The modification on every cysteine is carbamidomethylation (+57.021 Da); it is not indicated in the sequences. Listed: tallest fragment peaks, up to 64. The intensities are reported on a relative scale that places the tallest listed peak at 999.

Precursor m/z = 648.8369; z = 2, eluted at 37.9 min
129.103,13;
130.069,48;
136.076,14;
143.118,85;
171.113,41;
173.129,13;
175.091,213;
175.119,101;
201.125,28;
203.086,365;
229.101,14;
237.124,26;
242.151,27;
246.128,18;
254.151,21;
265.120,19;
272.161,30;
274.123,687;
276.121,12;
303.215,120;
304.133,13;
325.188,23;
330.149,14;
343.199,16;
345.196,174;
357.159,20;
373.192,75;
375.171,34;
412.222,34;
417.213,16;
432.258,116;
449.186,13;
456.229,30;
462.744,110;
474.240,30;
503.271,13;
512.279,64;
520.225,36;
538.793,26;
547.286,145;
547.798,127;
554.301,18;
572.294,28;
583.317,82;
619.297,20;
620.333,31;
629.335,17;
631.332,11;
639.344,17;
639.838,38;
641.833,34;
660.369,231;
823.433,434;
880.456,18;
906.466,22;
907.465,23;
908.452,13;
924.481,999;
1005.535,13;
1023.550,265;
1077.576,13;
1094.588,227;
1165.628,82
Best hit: MAAVTYIDEKR
Certainty: 99%
Modified residues: none; Formula: C56H93N15O18S; Calculated monoisotopic mass: 1295.6544 Da; Matched intensity: 91%; Backbone bonds with an ion: 10 of 10; Taxon: Homo sapiens; Measured neutral mass: 1295.659 Da; Order not shown by the fragments: none
Fragment assignments:
175.119: y1
303.215: y2
432.258: y3
547.286: y4
660.369: y5
823.433: y6
412.222: y6^2
924.481: y7
462.744: y7^2
1023.550: y8
512.279: y8^2
1094.588: y9
547.798: y9^2
1165.628: y10
583.317: y10^2
203.086: b2
274.123: b3
373.192: b4
474.240: b5
906.466: y7-18
1005.535: y8-18
503.271: y8-18^2
538.793: y9-18^2
456.229: b5-18
619.297: b6-18
175.091: a2
246.128: a3
345.196: a4
143.118: int(AV-28)
171.113: int(AV)
173.129: int(VT-28)
201.125: int(VT)
237.124: int(TY-28)
242.151: int(AAV)
254.151: int(AVT-18)
265.120: int(TY)
272.161: int(AVT)
343.199: int(AAVT)
136.076: imm. Y
907.465: y7-18 13C

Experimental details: Species sampled: Homo sapiens. Fragmentation technique: HCD.